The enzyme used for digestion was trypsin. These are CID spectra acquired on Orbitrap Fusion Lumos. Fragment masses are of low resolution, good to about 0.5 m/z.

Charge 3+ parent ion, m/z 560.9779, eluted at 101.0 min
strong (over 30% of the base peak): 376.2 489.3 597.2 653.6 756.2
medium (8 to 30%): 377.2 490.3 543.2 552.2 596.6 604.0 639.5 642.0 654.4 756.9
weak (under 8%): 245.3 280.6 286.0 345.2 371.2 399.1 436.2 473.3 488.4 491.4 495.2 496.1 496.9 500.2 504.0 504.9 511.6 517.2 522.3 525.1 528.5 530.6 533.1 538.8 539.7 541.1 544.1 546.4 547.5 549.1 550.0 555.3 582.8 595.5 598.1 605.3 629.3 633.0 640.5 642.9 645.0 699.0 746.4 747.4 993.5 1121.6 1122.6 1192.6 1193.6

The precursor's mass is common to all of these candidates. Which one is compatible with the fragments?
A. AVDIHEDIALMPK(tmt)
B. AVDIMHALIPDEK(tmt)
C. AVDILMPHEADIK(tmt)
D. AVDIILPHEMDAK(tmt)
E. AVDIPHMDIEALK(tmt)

Option E: AVDIPHMDIEALK(tmt). Matched b and y ions stand at 10 for A, 8 for B, 14 for C, 8 for D and 17 for E.

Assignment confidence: 99%
Labelled peaks: 376.2 is y1 | 653.6 is b12 2+ | 756.2 is y11 2+ | 597.2 is b11 2+ | 489.3 is y2 | 377.2 is y1 13C | 642.0 is y9 2+ | 552.2 is b10-H2O 2+ | 543.2 is y3-NH3 | 490.3 is y2 13C | 286.0 is b3 | 1121.6 is b10 | 1192.6 is b11 | 1122.6 is b10 13C | 399.1 is b4